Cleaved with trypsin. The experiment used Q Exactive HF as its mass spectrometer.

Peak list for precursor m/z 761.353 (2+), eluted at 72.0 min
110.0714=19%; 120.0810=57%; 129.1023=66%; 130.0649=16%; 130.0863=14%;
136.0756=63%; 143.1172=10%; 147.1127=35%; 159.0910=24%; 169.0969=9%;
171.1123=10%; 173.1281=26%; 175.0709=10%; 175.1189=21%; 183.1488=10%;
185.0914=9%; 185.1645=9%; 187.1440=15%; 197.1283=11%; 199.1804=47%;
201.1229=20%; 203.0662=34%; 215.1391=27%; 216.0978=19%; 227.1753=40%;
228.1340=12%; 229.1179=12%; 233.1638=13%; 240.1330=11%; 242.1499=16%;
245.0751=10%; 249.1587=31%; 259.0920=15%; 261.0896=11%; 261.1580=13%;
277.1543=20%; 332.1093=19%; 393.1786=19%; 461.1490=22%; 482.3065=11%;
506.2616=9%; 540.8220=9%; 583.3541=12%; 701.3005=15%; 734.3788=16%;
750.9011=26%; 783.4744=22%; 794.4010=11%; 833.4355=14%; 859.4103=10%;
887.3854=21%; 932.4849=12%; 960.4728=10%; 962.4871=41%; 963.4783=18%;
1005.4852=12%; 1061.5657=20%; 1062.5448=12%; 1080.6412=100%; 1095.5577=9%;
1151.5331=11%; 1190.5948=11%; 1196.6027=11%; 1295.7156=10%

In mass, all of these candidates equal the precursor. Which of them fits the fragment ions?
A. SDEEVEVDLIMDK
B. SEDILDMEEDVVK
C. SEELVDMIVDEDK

The answer is A. Matched b and y ions stand at 11 for A, 3 for B and 1 for C.

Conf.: 0.99
Peak annotations:
| m/z | ion |
|---|---|
| 129.10 | y1-H2O |
| 130.09 | y1-NH3 |
| 147.11 | y1 |
| 175.07 | a2 |
| 203.07 | b2 |
| 332.11 | b3 |
| 393.18 | y3 |
| 461.15 | b4 |
| 506.26 | y4 |
| 734.38 | y6 |
| 833.44 | y7 |
| 962.49 | y8 |
| 1061.57 | y9 |
| 1190.59 | y10 |